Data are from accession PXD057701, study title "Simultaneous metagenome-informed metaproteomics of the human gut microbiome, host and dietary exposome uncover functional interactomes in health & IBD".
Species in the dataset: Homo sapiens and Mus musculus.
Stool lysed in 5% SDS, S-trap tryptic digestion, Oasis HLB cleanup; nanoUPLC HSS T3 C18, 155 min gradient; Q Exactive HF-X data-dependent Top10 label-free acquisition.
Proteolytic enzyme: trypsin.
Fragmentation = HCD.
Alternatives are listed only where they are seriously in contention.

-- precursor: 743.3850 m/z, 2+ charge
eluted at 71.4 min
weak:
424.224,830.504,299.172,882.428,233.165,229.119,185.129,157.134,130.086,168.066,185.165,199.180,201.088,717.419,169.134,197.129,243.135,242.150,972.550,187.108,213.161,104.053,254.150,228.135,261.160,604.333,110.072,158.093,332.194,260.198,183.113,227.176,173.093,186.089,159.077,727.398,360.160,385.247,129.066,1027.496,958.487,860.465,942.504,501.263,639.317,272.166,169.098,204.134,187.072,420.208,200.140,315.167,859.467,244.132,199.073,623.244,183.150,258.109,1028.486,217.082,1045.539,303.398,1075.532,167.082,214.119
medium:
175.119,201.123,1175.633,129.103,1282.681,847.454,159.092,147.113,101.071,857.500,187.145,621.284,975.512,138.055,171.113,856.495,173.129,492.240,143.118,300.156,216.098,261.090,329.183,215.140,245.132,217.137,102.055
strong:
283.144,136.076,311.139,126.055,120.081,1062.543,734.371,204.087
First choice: YFLSQIIEN[HexNAc]R [90%]
Mods: an N-acetylhexosamine on N9; Mass error: +2.9 ppm; Precursor neutral mass: 1484.755 Da; Order not shown by the fragments: Y1-F2
Interpreted peaks: 175.119 is y1; 492.240 is y2; 621.284 is y3; 734.371 is y4; 847.454 is y5; 975.512 is y6; 1062.543 is y7; 1175.633 is y8; 311.139 is b2; 424.224 is b3; 639.317 is b5; 158.093 is y1-NH3; 958.487 is y6-NH3; 283.144 is a2; 173.129 is int. LS-CO; 183.113 is int. LS-H2O; 199.180 is int. II-CO; 201.123 is int. LS; 215.140 is int. IE-CO; 216.098 is int. SQ; 227.176 is int. II; 233.165 is int. FL-CO; 242.150 is int. QI; 243.135 is int. IE; 261.160 is int. FL; 329.183 is int. LSQ; 101.071 is Q immonium; 102.055 is E immonium; 120.081 is F immonium; 136.076 is Y immonium